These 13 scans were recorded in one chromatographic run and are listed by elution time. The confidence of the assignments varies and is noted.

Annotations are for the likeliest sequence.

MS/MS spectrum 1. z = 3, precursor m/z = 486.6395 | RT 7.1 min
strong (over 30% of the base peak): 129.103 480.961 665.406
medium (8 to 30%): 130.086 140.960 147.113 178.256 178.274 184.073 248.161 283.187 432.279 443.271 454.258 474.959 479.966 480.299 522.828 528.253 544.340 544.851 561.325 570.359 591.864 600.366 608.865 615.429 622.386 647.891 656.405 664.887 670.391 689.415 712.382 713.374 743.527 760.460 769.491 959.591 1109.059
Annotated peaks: 129.10 -> y1-H2O, 480.96 -> prec-NH3^3+, 665.41 -> y12^2+, 656.41 -> b12^2+, 608.87 -> y11^2+, 147.11 -> y1, 248.16 -> y2, 480.30 -> y9^2+, 760.46 -> y7, 689.42 -> y6, 570.36 -> b5, 130.09 -> y1-NH3, 432.28 -> y4, 647.89 -> b12-NH3^2+, 561.33 -> y5, 544.34 -> y10^2+, 769.49 -> b7, 959.59 -> y9
Peptide call: KLEKAKAKELATK - almost certain
Molecular formula: C65H120N18O19
Precursor mass error: -0.7 ppm
Cleavages seen: 11 of 12

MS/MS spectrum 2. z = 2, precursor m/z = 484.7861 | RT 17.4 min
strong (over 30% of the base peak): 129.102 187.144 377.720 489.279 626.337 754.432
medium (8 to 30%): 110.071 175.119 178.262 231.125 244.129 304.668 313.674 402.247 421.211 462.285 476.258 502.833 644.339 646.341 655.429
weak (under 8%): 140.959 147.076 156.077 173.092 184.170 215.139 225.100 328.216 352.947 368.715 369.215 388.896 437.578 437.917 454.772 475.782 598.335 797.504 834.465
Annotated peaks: 626.34 -> y6, 489.28 -> y5, 187.14 -> a2, 754.43 -> y7, 377.72 -> y7^2+, 313.67 -> y6^2+, 462.29 -> b4-H2O, 110.07 -> immonium H, 402.25 -> y4, 304.67 -> y6-H2O^2+, 175.12 -> y1, 475.78 -> prec-H2O^2+, 225.10 -> int. HS, 215.14 -> b2, 369.22 -> b7^2+, 368.72 -> y7-H2O^2+
Peptide call: TLKHSGIGR - almost certain
Molecular formula: C41H73N15O12
Precursor mass error: +1.4 ppm
Cleavages seen: 6 of 8

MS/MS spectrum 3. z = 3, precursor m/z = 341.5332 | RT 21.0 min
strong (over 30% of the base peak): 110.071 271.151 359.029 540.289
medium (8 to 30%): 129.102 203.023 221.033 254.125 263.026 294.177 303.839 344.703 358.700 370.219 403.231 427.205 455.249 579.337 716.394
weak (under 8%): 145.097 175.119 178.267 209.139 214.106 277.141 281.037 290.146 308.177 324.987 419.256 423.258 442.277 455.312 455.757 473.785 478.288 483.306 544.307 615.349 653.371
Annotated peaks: 110.07 -> immonium H, 271.15 -> b2, 540.29 -> y4, 370.22 -> b3, 254.13 -> b2-NH3, 403.23 -> y3, 483.31 -> b4, 455.31 -> a4, 653.37 -> y5
Peptide call: NRVIHRDL - more likely than not or RNVLHRDL - less likely
The fragments do not clearly separate these candidates.

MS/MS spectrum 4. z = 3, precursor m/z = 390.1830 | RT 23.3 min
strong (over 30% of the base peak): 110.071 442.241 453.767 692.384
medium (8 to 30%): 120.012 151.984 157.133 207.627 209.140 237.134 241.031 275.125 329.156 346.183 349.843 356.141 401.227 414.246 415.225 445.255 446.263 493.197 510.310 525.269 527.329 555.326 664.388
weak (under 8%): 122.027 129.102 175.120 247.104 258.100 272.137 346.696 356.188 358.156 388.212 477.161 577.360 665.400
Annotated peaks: no ion series assigned
Peptide call: none found

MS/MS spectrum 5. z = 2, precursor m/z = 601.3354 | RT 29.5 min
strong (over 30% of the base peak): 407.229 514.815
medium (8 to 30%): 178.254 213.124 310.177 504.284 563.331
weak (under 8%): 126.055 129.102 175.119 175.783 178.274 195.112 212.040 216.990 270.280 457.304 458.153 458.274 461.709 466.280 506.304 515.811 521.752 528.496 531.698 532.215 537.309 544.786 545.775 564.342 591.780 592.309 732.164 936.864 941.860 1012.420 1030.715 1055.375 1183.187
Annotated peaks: no ion series assigned
Peptide call: unassigned

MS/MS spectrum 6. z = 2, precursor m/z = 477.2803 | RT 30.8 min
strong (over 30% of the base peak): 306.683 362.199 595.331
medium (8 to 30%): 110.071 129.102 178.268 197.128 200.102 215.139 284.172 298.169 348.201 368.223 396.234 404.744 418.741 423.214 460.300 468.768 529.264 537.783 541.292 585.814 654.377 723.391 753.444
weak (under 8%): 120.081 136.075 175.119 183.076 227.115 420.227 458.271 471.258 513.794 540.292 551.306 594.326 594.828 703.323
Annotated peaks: no ion series assigned
Peptide call: no confident match

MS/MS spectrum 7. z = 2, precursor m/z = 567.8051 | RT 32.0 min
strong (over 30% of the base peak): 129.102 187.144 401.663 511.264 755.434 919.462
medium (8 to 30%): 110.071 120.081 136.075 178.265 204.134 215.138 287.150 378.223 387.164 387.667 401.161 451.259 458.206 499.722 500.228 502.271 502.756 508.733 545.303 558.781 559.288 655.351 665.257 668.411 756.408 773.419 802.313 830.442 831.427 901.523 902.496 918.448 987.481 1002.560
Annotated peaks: no ion series assigned
Peptide call: not identified

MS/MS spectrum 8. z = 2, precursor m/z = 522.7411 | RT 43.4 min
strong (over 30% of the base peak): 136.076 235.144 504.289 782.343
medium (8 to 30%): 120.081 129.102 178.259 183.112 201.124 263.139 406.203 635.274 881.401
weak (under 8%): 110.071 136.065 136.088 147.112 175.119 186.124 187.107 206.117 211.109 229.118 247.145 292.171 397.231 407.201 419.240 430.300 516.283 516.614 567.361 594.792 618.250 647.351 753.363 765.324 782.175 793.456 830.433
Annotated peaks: 782.34 -> y7, 235.14 -> a2, 136.08 -> immonium Y, 635.27 -> y6, 263.14 -> b2, 406.20 -> y4, 120.08 -> immonium F, 618.25 -> y6-NH3, 765.32 -> b7-H2O, 247.15 -> int. VF, 175.12 -> y1
Peptide call: YVFNDGSSR - highly likely
Molecular formula: C45H65N13O16
Precursor mass error: +0.4 ppm
Cleavages seen: 4 of 8

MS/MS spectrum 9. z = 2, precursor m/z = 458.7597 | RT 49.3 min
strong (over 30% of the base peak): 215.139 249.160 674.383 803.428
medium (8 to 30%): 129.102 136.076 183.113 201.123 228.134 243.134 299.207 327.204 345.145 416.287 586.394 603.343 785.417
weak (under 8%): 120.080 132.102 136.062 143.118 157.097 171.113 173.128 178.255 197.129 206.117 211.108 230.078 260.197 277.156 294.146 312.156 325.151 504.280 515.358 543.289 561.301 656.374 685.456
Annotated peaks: 674.38 -> y6, 803.43 -> y7, 215.14 -> a2, 243.13 -> b2, 785.42 -> b7, 603.34 -> y5, 132.10 -> y1, 143.12 -> int. AV-CO, 171.11 -> int. AV, 504.28 -> y4, 656.37 -> b6
Peptide call: LEAVRSEL - almost certain
Molecular formula: C39H69N11O14
Precursor mass error: +2.5 ppm
Cleavages seen: 6 of 7

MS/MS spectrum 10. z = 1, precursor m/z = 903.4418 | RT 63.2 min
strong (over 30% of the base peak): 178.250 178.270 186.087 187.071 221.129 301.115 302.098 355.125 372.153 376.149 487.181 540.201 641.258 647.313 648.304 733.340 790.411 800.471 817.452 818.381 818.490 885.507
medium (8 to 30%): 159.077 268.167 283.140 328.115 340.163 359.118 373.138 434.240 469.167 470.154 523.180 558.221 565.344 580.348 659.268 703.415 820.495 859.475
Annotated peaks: 302.10 -> b3, 187.07 -> b2, 301.12 -> int. DGQ, 641.26 -> b7-H2O, 372.15 -> int. ADGQ, 487.18 -> b5, 540.20 -> b6-H2O, 558.22 -> b6, 470.15 -> b5-NH3, 159.08 -> a2, 359.12 -> b4, 659.27 -> b7, 469.17 -> b5-H2O
Peptide call: DADGQATLL - highly likely
Molecular formula: C37H62N10O16
Precursor mass error: -0.0 ppm
Cleavages seen: 6 of 8

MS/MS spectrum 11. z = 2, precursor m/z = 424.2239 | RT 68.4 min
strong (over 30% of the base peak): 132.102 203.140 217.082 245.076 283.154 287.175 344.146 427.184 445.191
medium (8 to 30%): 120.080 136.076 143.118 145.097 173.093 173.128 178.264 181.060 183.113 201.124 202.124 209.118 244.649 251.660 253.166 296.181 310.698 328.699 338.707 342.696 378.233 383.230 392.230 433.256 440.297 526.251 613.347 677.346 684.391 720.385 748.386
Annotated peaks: no ion series assigned
Peptide call: no peptide assigned

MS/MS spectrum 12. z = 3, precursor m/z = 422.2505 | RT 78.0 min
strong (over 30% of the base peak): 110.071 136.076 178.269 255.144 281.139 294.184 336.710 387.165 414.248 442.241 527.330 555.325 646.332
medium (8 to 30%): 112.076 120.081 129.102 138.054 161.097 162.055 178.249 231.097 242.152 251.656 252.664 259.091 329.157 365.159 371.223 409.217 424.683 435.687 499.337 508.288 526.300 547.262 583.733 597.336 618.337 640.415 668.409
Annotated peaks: 555.33 -> b5, 442.24 -> b4, 255.14 -> y2, 527.33 -> a5, 110.07 -> immonium H, 414.25 -> a4, 668.41 -> b6, 597.34 -> y6, 526.30 -> y5, 640.42 -> a6, 508.29 -> y5-H2O, 329.16 -> b3, 409.22 -> int. TGLH
Peptide call: RDGILLATGLHV - almost certain
Molecular formula: C56H97N17O16
Precursor mass error: -0.2 ppm
Cleavages seen: 6 of 11

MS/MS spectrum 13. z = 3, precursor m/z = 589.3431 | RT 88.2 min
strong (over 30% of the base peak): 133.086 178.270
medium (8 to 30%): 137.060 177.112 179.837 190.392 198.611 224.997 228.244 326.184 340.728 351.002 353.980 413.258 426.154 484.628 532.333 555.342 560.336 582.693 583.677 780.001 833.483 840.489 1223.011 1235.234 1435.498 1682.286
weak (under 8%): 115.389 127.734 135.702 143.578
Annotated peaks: no ion series assigned
Peptide call: unknown

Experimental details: The sample analysed here came from Homo sapiens. Experimental condition: clinical group: acute myeloid leukemia; extract: HLA-bound peptides (immunoprecipitation). Peptides analyzed as is, no protease digest. How were the ions fragmented? By HCD.